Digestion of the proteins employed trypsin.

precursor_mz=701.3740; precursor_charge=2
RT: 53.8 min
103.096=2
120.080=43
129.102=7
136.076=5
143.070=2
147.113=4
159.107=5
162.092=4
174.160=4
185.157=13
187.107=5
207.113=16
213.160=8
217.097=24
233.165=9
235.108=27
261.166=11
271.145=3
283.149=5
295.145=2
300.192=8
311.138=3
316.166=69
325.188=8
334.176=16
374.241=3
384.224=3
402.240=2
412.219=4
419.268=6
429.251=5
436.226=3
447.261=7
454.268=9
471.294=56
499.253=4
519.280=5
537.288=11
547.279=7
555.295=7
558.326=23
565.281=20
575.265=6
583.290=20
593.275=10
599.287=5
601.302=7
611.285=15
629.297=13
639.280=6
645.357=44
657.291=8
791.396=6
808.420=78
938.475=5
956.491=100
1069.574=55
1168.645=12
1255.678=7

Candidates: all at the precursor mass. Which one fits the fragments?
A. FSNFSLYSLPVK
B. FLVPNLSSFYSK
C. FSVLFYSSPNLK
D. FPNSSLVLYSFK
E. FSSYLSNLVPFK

C: FSVLFYSSPNLK. How many b and y ions match? 2 for A, 1 for B, 9 for C, 1 for D and 2 for E.

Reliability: 99%
Fragment ions: 120.080 = immonium F; 129.102 = y1-H2O; 136.076 = immonium Y; 147.113 = y1; 187.107 = internal SV; 207.113 = a2; 213.160 = internal VL; 217.097 = b2-H2O; 235.108 = b2; 300.192 = internal SVL; 311.138 = internal FY; 316.166 = b3-H2O; 325.188 = internal PNL; 334.176 = b3; 374.241 = y3; 412.219 = internal SPNL; 419.268 = a4; 429.251 = b4-H2O; 447.261 = b4; 454.268 = y4-NH3; 471.294 = y4; 558.326 = y5; 645.357 = y6; 791.396 = y7-NH3; 808.420 = y7